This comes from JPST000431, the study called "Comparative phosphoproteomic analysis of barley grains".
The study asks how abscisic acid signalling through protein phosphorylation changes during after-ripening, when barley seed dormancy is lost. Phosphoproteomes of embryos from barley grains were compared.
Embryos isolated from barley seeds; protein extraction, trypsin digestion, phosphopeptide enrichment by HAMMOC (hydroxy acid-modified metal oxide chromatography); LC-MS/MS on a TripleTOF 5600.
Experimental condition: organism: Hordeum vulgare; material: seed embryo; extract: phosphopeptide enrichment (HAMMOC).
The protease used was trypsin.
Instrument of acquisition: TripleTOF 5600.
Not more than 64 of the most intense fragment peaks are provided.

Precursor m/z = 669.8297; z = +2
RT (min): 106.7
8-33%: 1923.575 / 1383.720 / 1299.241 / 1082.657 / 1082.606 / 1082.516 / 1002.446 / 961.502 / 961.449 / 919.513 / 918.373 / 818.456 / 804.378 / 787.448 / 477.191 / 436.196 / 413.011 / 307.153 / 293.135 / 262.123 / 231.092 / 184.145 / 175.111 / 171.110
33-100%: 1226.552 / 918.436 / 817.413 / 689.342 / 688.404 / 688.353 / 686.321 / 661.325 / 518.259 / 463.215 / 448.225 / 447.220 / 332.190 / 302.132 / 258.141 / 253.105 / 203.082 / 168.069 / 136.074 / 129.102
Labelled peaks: {"661.325": "parent-17(2+)", "817.413": "y8", "688.353": "y7", "918.436": "y9", "518.259": "y5", "136.074": "immonium Y", "332.190": "y3", "258.141": "b3", "129.102": "y1-18", "302.132": "internal-TEA", "447.220": "y4", "171.110": "b2"}
Candidate sequences: {"LGSYTEAVADANK": "confident, 99%"}
Modifications: none
Molecular formula: C57H91N15O22
Calculated monoisotopic mass: 1337.6463 Da
Mass error: -1.1 ppm
Bond coverage: 8 of 12
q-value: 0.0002
Residues whose order the peaks leave open: L1-G2, A7-V8, A11-K13